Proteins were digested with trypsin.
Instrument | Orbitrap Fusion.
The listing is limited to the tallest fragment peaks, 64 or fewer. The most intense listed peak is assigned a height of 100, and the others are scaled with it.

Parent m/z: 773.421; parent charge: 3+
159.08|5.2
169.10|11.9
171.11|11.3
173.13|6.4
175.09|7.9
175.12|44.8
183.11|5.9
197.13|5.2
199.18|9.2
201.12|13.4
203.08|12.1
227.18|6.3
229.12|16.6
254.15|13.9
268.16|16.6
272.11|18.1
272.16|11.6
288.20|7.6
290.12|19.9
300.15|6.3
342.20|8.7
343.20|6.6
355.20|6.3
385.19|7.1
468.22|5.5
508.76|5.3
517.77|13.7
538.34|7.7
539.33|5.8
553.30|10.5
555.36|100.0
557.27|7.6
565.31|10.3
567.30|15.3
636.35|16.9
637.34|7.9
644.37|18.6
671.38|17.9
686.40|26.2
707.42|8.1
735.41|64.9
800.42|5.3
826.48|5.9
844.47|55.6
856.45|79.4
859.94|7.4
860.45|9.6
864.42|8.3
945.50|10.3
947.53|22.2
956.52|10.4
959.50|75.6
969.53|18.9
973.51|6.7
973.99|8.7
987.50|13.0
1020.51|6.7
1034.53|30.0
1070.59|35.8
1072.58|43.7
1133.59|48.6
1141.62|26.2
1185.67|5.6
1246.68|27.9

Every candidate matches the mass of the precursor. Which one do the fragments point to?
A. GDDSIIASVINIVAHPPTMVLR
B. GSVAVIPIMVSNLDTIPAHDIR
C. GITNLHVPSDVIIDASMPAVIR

Chosen: C (GITNLHVPSDVIIDASMPAVIR). How many b and y ions does each candidate match? 3 for A, 3 for B and 17 for C.

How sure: very high
Annotated peaks:
159.08,internal AS
169.10,internal PA
171.11,b2
175.12,y1
197.13,internal VP
199.18,internal II-CO
201.12,internal ID-CO
227.18,internal II
229.12,internal ID
254.15,b3-H2O
268.16,internal PAV
272.16,b3
288.20,y2
300.15,internal IDA
342.20,internal IID
508.76,b10-H2O++
517.77,b10++
538.34,y5-NH3
555.36,y5
567.30,b11++
636.35,b6
671.38,b13-H2O++
686.40,y6
707.42,a7
735.41,b7
844.47,y8
959.50,y9
1034.53,b10
1072.58,y10
1133.59,b11
1185.67,y11
1246.68,b12
Probable co-eluting peptide: MASLATLPDQLLDR, charge 2, m/z 772.41; its peaks: b2 203.08, b3 290.12, y5 644.37, y7 856.45, y8 969.53, y9 1070.59, y10 1141.62